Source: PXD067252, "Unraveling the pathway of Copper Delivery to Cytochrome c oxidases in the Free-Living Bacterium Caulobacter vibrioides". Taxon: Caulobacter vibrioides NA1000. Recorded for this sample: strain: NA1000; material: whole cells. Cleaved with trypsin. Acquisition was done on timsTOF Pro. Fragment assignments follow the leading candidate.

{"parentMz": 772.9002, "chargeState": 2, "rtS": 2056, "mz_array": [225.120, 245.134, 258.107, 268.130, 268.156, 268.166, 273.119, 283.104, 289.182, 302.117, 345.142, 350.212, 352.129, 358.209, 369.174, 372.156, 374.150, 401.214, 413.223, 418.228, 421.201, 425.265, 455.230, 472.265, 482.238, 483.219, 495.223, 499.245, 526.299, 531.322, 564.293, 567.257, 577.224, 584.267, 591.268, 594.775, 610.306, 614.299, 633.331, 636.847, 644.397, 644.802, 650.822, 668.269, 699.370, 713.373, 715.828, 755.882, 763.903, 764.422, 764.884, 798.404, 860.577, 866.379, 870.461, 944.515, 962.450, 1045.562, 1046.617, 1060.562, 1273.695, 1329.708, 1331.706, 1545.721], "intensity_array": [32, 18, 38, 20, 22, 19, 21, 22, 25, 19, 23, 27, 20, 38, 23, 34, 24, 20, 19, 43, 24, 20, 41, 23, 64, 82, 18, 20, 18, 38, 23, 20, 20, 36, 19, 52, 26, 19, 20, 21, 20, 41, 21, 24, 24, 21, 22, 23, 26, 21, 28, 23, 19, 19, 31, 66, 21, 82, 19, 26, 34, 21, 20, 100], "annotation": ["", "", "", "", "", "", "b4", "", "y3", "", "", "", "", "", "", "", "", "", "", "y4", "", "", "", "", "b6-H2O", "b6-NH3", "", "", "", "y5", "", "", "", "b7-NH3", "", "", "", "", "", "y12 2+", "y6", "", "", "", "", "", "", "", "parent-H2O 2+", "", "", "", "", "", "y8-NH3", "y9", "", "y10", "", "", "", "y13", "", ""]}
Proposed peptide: GSAGNLTGDQLLEAAK (99%)
Chemical formula: C64H109N19O25; Matched intensity: 31%; Backbone bonds with an ion: 8 of 15; Protein's organism: Caulobacter vibrioides; Observed mass: 1543.786 Da; Stretches of unproven order: G1-A3, N5-L6, G8-Q10, A14-K16